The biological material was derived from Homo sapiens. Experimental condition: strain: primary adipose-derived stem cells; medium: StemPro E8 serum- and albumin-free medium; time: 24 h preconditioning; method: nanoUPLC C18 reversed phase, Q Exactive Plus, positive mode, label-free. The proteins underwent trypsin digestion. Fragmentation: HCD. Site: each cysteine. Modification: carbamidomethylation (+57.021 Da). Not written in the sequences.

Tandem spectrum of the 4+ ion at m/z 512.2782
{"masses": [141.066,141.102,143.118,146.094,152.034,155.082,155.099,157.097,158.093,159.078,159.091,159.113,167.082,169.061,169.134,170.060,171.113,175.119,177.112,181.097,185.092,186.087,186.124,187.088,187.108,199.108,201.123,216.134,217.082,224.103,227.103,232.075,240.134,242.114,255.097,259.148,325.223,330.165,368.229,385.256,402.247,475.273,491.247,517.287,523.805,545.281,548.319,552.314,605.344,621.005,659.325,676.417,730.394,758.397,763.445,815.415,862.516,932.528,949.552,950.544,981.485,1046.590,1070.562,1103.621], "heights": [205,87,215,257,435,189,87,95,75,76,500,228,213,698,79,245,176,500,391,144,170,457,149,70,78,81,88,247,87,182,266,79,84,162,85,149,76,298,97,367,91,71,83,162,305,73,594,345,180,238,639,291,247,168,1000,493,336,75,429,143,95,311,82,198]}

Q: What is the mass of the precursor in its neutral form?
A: Using (m/z − 1.00728) × 4, the mass is 2045.084 Da.

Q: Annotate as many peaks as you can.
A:
- y1 +R, 175.119
- y3 +PL, 385.256
- y4 +Y, 548.319
- y5 +K, 676.417
- y6 +S, 763.445
- y7 +V, 862.516
- y8 +S, 949.552
- y8++, 475.273
- y9 +P, 1046.590
- y9++, 523.805
- y10 +G, 1103.621
- y10++, 552.314
- y16+++, 621.005
- b2 +GQ, 186.087
- y3-NH3, 368.229
- y8-NH3, 932.528
- b2-NH3, 169.061
- a2, 158.093
- int(GP), 155.082
- int(VG), 157.097
- int(SV-CO), 159.113
- int(PS-H2O), 167.082
- int(PS), 185.092
- int(SV), 187.108
- int(SK), 216.134
- int(GPS-H2O), 224.103
- int(GPS), 242.114
- int(PRQY), 545.281
- int(PRQYN), 659.325
- int(PRQYNV), 758.397
- b2 M+1, 187.088

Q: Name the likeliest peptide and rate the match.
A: GQPRQYNVGPSVSKYPLR
Estimated confidence: 99%

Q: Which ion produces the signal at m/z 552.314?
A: At m/z 552.314: y10++, corresponding to the last 10 residues (GPSVSKYPLR), charge 2+.